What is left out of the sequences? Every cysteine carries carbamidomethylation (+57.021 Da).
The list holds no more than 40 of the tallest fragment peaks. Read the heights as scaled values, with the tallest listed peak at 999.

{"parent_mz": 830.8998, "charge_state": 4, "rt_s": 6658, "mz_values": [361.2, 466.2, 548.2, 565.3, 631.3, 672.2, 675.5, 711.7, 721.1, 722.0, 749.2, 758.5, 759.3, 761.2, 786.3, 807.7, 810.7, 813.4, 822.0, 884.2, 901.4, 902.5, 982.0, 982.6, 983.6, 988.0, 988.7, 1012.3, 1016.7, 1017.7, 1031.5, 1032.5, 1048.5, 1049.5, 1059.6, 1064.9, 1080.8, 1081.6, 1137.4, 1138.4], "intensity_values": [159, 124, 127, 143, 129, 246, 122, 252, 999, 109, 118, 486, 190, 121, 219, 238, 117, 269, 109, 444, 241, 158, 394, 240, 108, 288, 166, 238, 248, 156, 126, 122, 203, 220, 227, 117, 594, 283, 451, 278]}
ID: LLSTSHYDTDHLHPDLWQIFDNPVDWR
Conf.: probable, 90%
Close rivals: none
Modified residues: none
Monoisotopic mass: 3319.5687 Da
Precursor mass error: +0.4 ppm
Share of listed intensity explained: 46%
Backbone bonds with an ion: 7 of 26
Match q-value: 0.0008
Observed mass: 3319.570 Da
Interpreted peaks:
m/z 361.2: y2
m/z 672.2: y5 or b17-H2O^3+
m/z 721.1: b18^3+
m/z 758.5: b19^3+
m/z 786.3: y6
m/z 884.2: b22^3+
m/z 901.4: y7
m/z 902.5: y7 isotope
m/z 1016.7: b17^2+
m/z 1048.5: y8
m/z 1080.8: b18^2+
m/z 1137.4: b19^2+

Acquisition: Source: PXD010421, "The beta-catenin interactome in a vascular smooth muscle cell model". The sample was taken from Rattus norvegicus. Recorded for this sample: strain: A10 (ATCC CRL-1476); material: aortic vascular smooth muscle cells; medium: high glucose DMEM with 10% fetal bovine serum; treatment: anti-beta-catenin antibody pull-down; extract: immunoprecipitate eluate. The peptides result from digestion with trypsin. How were the spectra acquired? On LTQ Orbitrap Elite, using CID. Expect fragment mass errors of up to 0.5 m/z.